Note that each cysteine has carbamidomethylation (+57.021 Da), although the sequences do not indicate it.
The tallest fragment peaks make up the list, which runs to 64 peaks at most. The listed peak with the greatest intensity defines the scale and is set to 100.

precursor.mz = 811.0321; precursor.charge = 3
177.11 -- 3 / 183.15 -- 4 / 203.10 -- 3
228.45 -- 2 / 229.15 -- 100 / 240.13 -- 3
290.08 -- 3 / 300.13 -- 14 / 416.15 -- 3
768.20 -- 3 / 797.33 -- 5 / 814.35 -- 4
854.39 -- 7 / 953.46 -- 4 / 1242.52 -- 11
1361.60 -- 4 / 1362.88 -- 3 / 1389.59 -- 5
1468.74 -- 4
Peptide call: NGQWNDVPCSTSHLAVCEFPI (0.60)
Ion assignments: y2 (229.15); internal CE (290.08); b3 (300.13); b7-NH3 (797.33); b7 (814.35)

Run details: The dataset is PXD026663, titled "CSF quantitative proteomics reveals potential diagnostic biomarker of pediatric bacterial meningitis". The sample originates from Homo sapiens. Sample conditions: material: cerebrospinal fluid. Peptides were produced with trypsin as the protease. The peptides were measured on Q Exactive. Charge deconvolution was applied to those fragments whose charge was readable.